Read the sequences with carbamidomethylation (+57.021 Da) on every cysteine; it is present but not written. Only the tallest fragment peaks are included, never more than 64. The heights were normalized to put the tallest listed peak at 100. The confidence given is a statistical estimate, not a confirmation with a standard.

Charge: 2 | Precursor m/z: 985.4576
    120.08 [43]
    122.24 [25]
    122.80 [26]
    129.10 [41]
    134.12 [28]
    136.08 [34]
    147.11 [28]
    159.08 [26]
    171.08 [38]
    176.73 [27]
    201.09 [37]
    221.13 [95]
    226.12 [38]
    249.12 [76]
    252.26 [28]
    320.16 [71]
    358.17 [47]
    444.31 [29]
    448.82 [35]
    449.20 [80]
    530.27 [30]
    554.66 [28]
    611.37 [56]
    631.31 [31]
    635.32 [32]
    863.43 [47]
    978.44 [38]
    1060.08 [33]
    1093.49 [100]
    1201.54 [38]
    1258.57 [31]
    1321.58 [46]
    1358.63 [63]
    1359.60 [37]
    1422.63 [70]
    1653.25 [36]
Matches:
1. TFAEVTDLDN[Deamidated]EVNNM[Oxidation]LK | 0.98
PTMs: deamidation on N10 and oxidation on M15
Monoisotopic mass: 1968.8986 Da
Precursor mass error: +1.0 ppm
Intensity explained: 59%
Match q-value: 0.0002
From protein: Laminin subunit gamma-1 (LAMC1, P11047)
Organism: Homo sapiens
Identified fragments: 1093.49 = y9, 221.13 = a2, 449.20 = b4, 249.12 = b2, 320.16 = b3, 1422.63 = y12, 1358.63 = y12-CH4SO, 863.43 = y7, 1321.58 = y11, 120.08 = imm F, 129.10 = y1-H2O, 978.44 = y8, 201.09 = internal-AE, 635.32 = y5, 631.31 = b6-H2O, 530.27 = b5-H2O, 147.11 = y1

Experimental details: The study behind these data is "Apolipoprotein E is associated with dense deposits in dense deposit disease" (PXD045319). The sample was obtained from Homo sapiens. Experimental condition: material: laser-microdissected glomeruli (FFPE kidney biopsy). Digestion protease: trypsin.